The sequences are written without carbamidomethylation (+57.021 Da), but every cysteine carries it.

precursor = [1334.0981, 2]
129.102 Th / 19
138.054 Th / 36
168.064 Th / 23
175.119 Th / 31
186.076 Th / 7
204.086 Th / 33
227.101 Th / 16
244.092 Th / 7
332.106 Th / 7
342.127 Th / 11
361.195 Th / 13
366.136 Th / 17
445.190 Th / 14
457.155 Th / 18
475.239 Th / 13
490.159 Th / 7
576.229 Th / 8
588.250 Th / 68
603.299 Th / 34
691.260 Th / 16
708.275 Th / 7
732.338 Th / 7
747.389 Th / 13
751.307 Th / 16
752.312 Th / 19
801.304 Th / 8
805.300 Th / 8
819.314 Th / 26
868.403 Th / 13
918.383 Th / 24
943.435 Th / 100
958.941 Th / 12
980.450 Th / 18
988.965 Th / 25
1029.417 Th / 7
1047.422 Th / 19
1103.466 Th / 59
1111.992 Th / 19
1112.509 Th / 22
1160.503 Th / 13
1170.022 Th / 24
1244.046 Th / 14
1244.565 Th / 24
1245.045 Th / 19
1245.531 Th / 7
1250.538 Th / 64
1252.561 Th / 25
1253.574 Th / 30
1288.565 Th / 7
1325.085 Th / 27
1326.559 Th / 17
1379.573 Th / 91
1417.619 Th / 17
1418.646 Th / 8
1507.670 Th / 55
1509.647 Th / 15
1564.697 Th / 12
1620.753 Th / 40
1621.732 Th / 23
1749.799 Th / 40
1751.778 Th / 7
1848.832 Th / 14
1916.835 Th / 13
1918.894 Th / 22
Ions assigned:
ion	m/z
y(1) +R	175.119
y(2) +W	361.195
y(3) +N	475.239
y(4) +Q	603.299
y(5) +E	732.338
y(7) +PN	943.435
y(8) +C	1103.466
y(9) +F	1250.538
y(10) +E	1379.573
y(11) +K	1507.670
y(12) +L	1620.753
y(13) +E	1749.799
y(15)++ +QV	988.965
y(17)++ +MD	1111.992
b(4)	445.190
b(5) +M	576.229
b(6) +D	691.260
b(7) +Q	819.314
b(8) +V	918.383
b(9) +E	1047.422
b(10) +L	1160.503
b(13) +KEF	1564.697
y(15)-NH3++	980.450
b(7)-H2O	801.304
b(9)-H2O	1029.417
precursor-H2O++	1325.085
internal-DQ	244.092
internal-TDD	332.106
internal-DMDQ	490.159
Call: ITDDMDQVELKEFCPNEQNWR (near certain)
Modifications: only the fixed ones
Chemical formula: C113H171N31O40S2
Calculated monoisotopic mass: 2666.1741 Da
Explained intensity: 56%
Bonds covered: 16 of 20
Measured neutral mass: 2666.182 Da

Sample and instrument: Species: Homo sapiens. Experimental condition: material: ejaculated spermatozoa. Digestion: trypsin. How were the ions fragmented? By HCD.